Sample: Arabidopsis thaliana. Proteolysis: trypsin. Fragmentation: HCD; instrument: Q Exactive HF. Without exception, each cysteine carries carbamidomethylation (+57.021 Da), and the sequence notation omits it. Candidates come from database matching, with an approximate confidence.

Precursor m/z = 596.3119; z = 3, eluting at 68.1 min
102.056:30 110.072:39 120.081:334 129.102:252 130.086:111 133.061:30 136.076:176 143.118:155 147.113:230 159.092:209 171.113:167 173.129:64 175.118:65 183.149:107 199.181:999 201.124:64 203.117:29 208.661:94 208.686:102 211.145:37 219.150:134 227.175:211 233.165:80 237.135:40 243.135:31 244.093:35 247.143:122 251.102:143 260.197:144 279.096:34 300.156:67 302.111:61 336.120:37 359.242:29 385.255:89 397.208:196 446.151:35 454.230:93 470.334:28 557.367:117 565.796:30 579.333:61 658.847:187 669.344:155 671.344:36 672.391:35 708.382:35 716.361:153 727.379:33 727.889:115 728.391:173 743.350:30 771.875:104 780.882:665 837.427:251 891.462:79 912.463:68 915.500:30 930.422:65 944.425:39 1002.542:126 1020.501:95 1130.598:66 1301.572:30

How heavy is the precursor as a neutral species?
1785.914 Da, the result of (m/z minus 1.00728) times 3.

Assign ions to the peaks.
{"147.113": "y1", "260.197": "y2", "470.334": "y4", "557.367": "y5", "672.391": "y6", "1002.542": "y9", "1130.598": "y10", "658.847": "y11^2", "716.361": "y12^2", "780.882": "y13^2", "837.427": "y14^2", "227.175": "b2", "129.102": "y1-H2O", "130.086": "y1-NH3", "771.875": "y13-H2O^2", "199.181": "a2", "183.149": "int(PI-CO)", "211.145": "int(PI)", "243.135": "int(IE)", "302.111": "int(DW)", "102.056": "immonium E", "159.092": "immonium W"}

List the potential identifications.
LIEDWQSDKDSPIIK, almost certain, 99%